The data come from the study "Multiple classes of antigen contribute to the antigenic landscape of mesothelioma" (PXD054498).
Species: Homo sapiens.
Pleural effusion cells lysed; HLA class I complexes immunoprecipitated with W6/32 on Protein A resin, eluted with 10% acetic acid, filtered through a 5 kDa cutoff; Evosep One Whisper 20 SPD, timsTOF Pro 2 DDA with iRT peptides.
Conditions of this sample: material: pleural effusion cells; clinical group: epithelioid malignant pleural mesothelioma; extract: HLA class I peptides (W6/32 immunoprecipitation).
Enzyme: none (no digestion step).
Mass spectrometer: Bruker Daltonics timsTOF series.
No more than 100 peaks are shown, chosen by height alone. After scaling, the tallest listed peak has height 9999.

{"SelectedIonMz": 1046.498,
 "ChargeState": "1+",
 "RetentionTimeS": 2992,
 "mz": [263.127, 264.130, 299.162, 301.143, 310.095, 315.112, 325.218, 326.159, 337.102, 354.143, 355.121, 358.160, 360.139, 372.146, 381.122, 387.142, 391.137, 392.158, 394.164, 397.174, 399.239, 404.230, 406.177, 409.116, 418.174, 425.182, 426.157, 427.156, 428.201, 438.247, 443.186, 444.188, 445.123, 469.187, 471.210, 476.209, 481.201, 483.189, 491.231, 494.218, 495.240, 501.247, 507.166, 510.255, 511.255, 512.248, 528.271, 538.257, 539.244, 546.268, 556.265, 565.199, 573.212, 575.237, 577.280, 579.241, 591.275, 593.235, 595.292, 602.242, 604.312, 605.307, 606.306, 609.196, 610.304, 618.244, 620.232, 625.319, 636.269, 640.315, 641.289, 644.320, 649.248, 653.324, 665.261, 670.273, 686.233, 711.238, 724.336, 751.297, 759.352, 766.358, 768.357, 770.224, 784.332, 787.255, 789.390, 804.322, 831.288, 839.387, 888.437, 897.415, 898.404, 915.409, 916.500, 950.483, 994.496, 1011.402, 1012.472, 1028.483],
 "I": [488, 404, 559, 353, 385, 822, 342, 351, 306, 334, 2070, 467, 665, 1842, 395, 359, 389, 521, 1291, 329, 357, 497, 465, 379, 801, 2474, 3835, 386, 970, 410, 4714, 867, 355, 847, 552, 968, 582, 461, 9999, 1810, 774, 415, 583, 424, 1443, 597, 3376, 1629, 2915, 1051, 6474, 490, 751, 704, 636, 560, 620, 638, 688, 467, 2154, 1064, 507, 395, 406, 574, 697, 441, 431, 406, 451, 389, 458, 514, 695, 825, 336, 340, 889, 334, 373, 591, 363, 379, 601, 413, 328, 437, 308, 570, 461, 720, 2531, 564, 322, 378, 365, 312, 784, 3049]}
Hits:
1) QENALPMML [0.99]
Chemical formula: C44H75N11O14S2
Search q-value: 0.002
Protein: ATP-dependent RNA helicase DDX19A (DDX19A, Q9NUU7)
Location: 118-126
Measured neutral mass: 1045.491 Da
Annotated peaks: 360.139: int PMM | 372.146: b3 | 425.182: b4-H2O | 426.157: b4-NH3 | 427.156: b4-NH3 13C | 443.186: b4 | 444.188: b4 13C | 491.231: y4 | 528.271: a5 | 538.257: b5-H2O | 539.244: b5-NH3 | 556.265: b5 | 604.312: y5 | 605.307: y5 13C | 606.306: y5 13C2 | 625.319: a6 | 653.324: b6 | 766.358: b7-H2O | 789.390: y7 | 915.409: b8 | 1028.483: precursor-H2O